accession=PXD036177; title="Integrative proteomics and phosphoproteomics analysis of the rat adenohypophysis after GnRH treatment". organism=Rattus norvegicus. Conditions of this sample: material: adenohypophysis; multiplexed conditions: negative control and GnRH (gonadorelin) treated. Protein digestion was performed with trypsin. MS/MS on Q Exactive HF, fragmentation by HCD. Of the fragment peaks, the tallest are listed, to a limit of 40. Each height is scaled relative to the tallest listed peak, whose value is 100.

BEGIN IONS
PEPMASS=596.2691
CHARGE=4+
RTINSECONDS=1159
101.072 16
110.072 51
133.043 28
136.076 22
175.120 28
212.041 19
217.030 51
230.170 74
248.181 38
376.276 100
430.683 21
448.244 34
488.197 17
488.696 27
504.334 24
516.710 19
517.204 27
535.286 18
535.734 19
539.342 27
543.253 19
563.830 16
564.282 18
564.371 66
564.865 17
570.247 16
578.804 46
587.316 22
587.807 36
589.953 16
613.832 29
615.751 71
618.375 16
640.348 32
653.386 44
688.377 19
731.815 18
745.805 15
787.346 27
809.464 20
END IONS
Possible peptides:
1) (tmt)-EMC(cam)HPGEC(cam)PYNC(cam)NQK(tmt) - 99%
Modified residues: a TMT 6/10/11-plex tag on the N-terminus, carbamidomethylation on C3, carbamidomethylation on C8, carbamidomethylation on C12 and a TMT 6/10/11-plex tag on K15
Monoisotopic mass: 2381.0427 Da
Precursor error: +1.9 ppm
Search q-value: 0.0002
Residues the ladder does not order: E1-H4, P5-E7, P9-Y10, N11-C12
What each peak is: 101.072: immonium Q | 110.072: immonium H | 133.043: immonium C(cam) | 136.076: immonium Y | 230.170: cleaved tag | 376.276: y1 | 504.334: y2 | 535.734: b7++ | 615.751: b8++ | 618.375: y3 | 745.805: b10++ | 787.346: b4